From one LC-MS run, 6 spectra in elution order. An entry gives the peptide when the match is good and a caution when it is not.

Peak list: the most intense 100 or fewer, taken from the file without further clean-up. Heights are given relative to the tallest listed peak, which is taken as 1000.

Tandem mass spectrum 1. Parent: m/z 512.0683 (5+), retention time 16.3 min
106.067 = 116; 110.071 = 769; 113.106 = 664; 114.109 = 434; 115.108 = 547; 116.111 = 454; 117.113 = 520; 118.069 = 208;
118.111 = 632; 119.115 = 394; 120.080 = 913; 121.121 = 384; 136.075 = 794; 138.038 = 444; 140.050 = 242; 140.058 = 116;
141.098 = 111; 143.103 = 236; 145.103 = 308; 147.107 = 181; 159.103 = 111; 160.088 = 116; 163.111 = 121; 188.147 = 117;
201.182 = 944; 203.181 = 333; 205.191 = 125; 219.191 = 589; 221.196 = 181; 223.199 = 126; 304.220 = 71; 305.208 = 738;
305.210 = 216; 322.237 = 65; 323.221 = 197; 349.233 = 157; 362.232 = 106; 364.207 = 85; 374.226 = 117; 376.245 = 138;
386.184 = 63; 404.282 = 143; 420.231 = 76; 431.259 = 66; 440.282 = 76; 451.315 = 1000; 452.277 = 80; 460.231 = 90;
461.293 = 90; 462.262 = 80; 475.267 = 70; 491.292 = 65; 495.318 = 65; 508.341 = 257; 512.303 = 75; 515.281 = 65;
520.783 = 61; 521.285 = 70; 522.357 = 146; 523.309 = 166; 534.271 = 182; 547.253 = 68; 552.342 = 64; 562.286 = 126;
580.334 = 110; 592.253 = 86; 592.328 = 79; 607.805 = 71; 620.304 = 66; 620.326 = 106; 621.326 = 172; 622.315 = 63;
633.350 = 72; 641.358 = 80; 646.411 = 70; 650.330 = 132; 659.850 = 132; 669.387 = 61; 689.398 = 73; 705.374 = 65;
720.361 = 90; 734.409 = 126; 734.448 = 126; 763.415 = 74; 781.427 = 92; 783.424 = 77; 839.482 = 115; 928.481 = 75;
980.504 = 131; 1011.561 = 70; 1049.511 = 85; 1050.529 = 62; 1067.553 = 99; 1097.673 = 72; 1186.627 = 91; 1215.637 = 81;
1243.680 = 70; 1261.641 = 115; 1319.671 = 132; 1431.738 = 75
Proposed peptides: {"(itraq8)-DREFAGSFVN(deam)VSHAPN(deam)AK(itraq8)": 0.70, "(itraq8)-DREFAGSFVNVSHAPN(deam)AK(itraq8) at M+1": 0.20}
What each peak is (top candidate):
451.315: y1
522.357: y2
515.281: y7++
420.231: b1
705.374: b3
980.504: b6
1067.553: b7
534.271: b7++
607.805: b8++
1011.561: y7-H2O
1049.511: b7-H2O
110.071: imm H
305.210: whole tag
113.106: tag reporter
114.109: tag reporter
115.108: tag reporter
116.111: tag reporter
117.113: tag reporter
118.111: tag reporter
119.115: tag reporter
121.121: tag reporter

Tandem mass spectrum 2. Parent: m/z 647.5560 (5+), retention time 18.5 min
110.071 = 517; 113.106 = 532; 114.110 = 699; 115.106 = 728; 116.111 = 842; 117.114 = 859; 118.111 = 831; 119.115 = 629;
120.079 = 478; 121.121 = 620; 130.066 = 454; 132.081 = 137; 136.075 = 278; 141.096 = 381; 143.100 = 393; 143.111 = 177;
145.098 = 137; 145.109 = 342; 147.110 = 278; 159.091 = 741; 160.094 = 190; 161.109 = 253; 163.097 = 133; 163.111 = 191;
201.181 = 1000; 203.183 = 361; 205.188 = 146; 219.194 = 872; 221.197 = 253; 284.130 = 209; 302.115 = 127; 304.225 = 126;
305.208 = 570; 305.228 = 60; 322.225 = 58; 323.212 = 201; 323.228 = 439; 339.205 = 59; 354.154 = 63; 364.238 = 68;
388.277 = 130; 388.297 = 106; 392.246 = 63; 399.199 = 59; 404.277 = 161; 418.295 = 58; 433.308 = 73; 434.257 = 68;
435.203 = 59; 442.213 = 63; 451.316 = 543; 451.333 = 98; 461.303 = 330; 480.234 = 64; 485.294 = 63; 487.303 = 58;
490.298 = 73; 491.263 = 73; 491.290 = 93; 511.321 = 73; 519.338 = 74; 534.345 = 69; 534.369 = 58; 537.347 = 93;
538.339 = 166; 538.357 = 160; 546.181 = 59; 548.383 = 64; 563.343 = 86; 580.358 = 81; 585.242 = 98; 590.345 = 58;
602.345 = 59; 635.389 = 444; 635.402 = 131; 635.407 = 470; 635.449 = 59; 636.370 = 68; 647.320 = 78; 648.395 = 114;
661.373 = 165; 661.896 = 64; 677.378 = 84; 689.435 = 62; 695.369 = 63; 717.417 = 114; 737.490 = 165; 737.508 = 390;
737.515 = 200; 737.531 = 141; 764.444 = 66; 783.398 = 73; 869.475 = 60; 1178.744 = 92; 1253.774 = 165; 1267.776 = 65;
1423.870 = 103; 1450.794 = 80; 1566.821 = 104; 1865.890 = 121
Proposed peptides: {"(itraq8)-K(itraq8)PADWDEDEDGLWK(itraq8)PSK(itraq8) at M+1": 0.90}
Elemental formula: C118[13C]28H226N34[15N]4O43
Explained intensity: 37%
What each peak is:
451.316: y1
538.357: y2
635.402: y3
534.345: y4++
1253.774: y5
1423.870: y7
737.515: b1
661.373: b6++
1450.794: b7
783.398: b8++
433.308: y1-H2O
159.091: imm W
113.106: tag reporter
114.110: tag reporter
115.106: tag reporter
116.111: tag reporter
117.114: tag reporter
118.111: tag reporter
119.115: tag reporter
121.121: tag reporter
160.094: imm W isotope

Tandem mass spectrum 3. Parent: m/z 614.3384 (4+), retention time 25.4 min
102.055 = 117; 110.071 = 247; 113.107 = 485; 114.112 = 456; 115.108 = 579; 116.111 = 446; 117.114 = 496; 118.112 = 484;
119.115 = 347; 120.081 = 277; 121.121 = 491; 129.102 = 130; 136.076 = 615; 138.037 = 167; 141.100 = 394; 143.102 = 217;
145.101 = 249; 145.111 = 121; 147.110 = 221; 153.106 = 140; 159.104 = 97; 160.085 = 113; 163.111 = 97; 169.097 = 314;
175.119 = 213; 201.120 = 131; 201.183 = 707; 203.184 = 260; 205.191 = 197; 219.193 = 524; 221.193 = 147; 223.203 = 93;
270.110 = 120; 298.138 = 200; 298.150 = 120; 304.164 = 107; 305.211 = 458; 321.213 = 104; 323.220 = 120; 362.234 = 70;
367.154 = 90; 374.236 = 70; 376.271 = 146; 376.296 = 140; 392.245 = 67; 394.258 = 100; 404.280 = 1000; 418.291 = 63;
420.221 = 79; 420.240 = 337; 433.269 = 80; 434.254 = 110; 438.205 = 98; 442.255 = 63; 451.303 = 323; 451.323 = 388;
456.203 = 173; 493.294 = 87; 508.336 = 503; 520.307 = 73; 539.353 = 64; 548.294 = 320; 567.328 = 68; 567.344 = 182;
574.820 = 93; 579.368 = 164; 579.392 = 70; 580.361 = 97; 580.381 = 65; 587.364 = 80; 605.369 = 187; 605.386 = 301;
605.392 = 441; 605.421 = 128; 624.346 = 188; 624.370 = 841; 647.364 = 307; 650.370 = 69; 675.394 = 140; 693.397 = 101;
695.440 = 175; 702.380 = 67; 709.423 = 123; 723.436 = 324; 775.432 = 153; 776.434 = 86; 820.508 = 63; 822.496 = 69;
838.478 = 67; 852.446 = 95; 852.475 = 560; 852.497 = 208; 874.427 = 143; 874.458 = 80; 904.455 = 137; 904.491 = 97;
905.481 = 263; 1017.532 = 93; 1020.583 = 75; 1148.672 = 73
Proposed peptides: {"(itraq8)-VYGVEPAESAVLN(deam)GGTPGK(itraq8)": 0.80, "(itraq8)-VYGVEPAESAVLNGGTPGK(itraq8) at M+1": 0.05}
What each peak is (top candidate):
451.323: y1
508.336: y2
605.392: y3
404.280: b1
567.344: b2
624.370: b3
723.436: b4
852.475: b5
1020.583: b7
1017.532: y18-NH3++
539.353: a2
695.440: a4
298.138: int(EPA)
102.055: imm E
136.076: imm Y
305.211: whole tag
113.107: tag reporter
114.112: tag reporter
115.108: tag reporter
116.111: tag reporter
117.114: tag reporter
118.112: tag reporter
119.115: tag reporter
121.121: tag reporter

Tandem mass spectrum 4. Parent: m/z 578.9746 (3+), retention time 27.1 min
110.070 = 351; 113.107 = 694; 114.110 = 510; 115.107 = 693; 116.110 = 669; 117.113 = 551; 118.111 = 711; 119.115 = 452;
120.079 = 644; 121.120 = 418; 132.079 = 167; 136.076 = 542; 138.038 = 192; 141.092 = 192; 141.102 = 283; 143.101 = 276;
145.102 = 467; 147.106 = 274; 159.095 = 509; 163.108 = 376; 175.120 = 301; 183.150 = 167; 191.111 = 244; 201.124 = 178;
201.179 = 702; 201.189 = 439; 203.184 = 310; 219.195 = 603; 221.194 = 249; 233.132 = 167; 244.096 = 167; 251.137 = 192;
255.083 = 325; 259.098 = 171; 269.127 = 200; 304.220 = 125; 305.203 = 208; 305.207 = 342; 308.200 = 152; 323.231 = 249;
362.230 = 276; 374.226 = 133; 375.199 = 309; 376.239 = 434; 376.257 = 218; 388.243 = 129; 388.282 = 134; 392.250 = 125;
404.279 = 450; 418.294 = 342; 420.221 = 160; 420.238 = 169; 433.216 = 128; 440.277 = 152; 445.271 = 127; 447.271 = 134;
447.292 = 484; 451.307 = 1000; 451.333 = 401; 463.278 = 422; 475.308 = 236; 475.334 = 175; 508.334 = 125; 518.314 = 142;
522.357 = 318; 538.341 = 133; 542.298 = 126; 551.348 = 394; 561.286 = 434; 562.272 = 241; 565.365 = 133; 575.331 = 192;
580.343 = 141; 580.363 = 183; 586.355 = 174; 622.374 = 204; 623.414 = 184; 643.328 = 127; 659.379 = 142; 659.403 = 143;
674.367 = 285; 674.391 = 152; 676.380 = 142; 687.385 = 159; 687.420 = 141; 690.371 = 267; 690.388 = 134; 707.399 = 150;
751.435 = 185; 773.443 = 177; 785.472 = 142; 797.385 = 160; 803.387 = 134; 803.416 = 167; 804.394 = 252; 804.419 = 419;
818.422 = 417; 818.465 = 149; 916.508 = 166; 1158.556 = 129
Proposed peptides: {"(itraq8)-AAAGDQLEIWAER at M+1": 0.90}
Elemental formula: C69[13C]7H120N21[15N]O24
Explained intensity: 31%
What each peak is:
175.120: y1
375.199: y3
561.286: y4
674.367: y5
803.416: y6
916.508: y7
376.257: b1
447.292: b2
518.314: b3
690.371: b5
818.422: b6
159.095: imm W
113.107: tag reporter
114.110: tag reporter
115.107: tag reporter
116.110: tag reporter
117.113: tag reporter
118.111: tag reporter
119.115: tag reporter
121.120: tag reporter
804.419: y6 isotope

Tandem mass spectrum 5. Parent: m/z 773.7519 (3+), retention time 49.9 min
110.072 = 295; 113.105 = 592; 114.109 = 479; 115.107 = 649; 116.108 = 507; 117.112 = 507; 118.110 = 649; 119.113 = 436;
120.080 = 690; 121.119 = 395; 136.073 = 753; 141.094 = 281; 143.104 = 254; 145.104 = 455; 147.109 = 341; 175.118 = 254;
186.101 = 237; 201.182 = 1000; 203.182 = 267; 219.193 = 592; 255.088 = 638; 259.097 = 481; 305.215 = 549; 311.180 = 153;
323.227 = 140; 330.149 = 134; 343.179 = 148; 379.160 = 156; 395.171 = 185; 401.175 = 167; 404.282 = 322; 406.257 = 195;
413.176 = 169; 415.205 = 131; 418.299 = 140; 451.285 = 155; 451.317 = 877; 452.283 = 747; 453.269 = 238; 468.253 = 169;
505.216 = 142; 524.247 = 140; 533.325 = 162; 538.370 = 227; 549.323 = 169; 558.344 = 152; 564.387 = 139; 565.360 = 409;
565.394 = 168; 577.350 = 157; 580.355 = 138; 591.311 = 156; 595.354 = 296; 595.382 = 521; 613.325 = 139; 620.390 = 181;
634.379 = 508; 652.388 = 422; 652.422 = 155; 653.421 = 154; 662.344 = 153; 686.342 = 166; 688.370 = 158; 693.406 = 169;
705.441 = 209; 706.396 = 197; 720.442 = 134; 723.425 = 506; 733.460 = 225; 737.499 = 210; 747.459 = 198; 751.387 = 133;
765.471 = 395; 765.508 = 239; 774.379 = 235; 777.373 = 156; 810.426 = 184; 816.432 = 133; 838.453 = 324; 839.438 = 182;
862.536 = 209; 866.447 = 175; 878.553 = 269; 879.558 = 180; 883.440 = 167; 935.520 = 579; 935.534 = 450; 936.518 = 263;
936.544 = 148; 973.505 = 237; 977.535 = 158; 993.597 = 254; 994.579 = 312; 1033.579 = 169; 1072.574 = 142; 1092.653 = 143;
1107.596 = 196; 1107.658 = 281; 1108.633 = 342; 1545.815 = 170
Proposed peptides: {"(itraq8)-FLSLLDNYNPN(deam)QGSK(itraq8)": 0.99}
Elemental formula: C90[13C]14H163N25[15N]2O32
Precursor error: -1.3 ppm
Explained intensity: 41%
What each peak is:
451.317: y1
595.382: y3
723.425: y4
838.453: y5
935.520: y6
468.253: y6++
452.283: b1
565.360: b2
652.388: b3
765.471: b4
878.553: b5
993.597: b6
577.350: y3-H2O
706.396: y4-NH3
634.379: b3-H2O
747.459: b4-H2O
136.073: imm Y
113.105: tag reporter
114.109: tag reporter
115.107: tag reporter
116.108: tag reporter
117.112: tag reporter
118.110: tag reporter
119.113: tag reporter
121.119: tag reporter
879.558: b5 isotope
936.518: y6 isotope

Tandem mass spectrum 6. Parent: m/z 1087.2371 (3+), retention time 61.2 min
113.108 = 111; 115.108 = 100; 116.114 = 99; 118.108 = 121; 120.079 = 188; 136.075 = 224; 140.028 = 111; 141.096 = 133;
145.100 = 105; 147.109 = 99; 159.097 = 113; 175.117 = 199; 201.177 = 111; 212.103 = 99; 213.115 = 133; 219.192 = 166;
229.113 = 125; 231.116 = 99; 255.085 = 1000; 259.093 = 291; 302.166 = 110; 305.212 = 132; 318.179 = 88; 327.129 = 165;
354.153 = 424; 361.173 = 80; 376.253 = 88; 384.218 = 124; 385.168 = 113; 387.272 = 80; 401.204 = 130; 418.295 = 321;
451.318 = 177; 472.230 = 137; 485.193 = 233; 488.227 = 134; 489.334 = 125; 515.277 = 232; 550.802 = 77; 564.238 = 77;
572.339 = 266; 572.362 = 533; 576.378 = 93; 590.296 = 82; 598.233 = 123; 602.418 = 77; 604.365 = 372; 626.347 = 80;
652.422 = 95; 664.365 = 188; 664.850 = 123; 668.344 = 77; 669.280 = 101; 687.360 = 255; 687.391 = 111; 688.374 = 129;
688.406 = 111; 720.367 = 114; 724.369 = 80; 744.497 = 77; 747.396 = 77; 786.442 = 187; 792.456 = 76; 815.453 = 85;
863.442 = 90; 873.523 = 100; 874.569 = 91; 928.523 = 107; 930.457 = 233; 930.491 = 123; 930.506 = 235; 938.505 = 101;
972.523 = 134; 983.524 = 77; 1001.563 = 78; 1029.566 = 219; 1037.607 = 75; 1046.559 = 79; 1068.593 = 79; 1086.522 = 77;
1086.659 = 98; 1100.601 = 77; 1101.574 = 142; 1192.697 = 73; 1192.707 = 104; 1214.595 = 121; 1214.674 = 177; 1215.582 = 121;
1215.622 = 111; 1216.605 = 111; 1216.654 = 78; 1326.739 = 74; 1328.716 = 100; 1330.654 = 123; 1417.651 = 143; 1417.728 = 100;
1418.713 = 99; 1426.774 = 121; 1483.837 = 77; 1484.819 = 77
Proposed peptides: {"(itraq8)-LGEPNDVANLVGFLVSDGGEWVN(deam)GQVIR": 0.98}
Elemental formula: C138[13C]7H227N38[15N]O46
Precursor error: +2.1 ppm
Explained intensity: 29%
What each peak is:
175.117: y1
387.272: y3
572.362: y5
687.391: y6
786.442: y7
972.523: y8
1101.574: y9
1215.622: y11
1330.654: y12
1417.651: y13
418.295: b1
604.365: b3
815.453: b5
930.491: b6
1029.566: b7
1100.601: b8
1426.774: b11
1483.837: b12
1214.595: y23-NH3++
576.378: a3
1001.563: a7
327.129: int(PND)
305.212: whole tag
113.108: tag reporter
115.108: tag reporter
116.114: tag reporter
118.108: tag reporter

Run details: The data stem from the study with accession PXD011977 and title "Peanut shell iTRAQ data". The sample was sourced from Arachis hypogaea. Sample details: run type: fraction series; material: shell; extract: high-pH reversed-phase peptide fraction; itraq channels: mixed treatment conditions. The sample was digested using trypsin. The mass spectrometer was TripleTOF 5600.